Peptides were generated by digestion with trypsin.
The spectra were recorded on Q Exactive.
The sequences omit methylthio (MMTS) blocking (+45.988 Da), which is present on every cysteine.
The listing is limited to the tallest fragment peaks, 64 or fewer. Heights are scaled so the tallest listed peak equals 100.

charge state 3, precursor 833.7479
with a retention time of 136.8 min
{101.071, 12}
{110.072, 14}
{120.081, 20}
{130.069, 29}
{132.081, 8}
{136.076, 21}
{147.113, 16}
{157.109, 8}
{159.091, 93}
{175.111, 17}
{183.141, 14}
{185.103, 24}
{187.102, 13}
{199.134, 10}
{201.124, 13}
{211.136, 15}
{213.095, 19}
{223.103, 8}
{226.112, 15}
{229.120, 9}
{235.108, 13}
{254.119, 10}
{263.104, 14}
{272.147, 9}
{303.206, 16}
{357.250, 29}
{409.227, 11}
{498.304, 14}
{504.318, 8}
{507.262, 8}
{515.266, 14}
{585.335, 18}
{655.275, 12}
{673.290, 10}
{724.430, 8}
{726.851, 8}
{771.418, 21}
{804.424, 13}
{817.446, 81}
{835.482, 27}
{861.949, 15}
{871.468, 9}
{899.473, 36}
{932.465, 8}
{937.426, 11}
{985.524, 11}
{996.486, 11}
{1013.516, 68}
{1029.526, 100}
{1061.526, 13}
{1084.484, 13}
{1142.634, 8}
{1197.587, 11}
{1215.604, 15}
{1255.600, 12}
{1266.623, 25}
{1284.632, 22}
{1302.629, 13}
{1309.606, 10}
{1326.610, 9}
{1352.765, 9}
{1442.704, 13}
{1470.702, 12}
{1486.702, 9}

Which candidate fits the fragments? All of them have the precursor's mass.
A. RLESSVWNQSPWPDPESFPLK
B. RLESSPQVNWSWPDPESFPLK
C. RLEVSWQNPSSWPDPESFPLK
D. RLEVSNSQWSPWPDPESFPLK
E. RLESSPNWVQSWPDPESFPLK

C.

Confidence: near certain
Fragment annotation:
147.113: y(1)
357.250: y(3)
504.318: y(4)
817.446: y(7)
409.227: y(7)++
932.465: y(8)
1029.526: y(9)
515.266: y(9)++
1215.604: y(10)
1302.629: y(11)
498.304: b(4)
585.335: b(5)
771.418: b(6)
899.473: b(7)
1013.516: b(8)
507.262: b(8)++
1284.632: b(11)
1470.702: b(12)
996.486: b(8)-NH3
1266.623: b(11)-H2O
726.851: b(12)-H2O++
985.524: a(8)
201.124: int. EV-CO
229.120: int. EV
235.108: int. SF
101.071: Imm-Q
120.081: Imm-F
159.091: Imm-W